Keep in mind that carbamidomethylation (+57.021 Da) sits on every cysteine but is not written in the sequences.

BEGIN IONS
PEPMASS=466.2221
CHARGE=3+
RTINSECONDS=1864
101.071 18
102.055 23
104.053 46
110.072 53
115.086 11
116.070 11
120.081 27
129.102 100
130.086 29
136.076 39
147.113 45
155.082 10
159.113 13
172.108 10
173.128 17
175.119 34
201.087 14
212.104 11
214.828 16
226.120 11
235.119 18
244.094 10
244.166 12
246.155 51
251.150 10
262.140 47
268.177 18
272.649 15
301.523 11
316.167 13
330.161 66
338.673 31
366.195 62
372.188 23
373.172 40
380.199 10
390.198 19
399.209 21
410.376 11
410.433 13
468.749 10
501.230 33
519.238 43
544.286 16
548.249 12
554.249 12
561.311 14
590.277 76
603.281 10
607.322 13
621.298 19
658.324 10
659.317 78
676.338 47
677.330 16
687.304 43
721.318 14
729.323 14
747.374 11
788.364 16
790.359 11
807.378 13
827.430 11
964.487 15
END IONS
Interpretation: KRFEDMAEQDK (confidence 0.99)
Explained intensity: 59%; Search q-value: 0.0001; Neutral mass: 1395.644 Da
Annotated peaks:
129.102	y1-H2O
659.317	b5-NH3
590.277	y5
330.161	b5-NH3++
676.338	b5
262.140	y2
104.053	imm(M)
147.113	y1
519.238	y4
373.172	y3-NH3
501.230	y4-H2O
338.673	b5++
130.086	y1-NH3
120.081	imm(F)
102.055	imm(E)
372.188	y3-H2O
390.198	y3
101.071	imm(Q)
268.177	b2-NH3
544.286	b4-NH3
272.649	b4-NH3++
561.311	b4
721.318	y6
201.087	internal AE
807.378	b6
548.249	internal RFED
790.359	b6-NH3
244.094	internal QD
658.324	b5-H2O

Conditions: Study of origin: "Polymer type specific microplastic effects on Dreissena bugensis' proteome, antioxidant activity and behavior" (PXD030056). Taxonomy: Dreissena rostriformis bugensis. Sample conditions: material: digestive gland. Protease: trypsin. Tandem mass spectra were obtained on Q Exactive HF-X.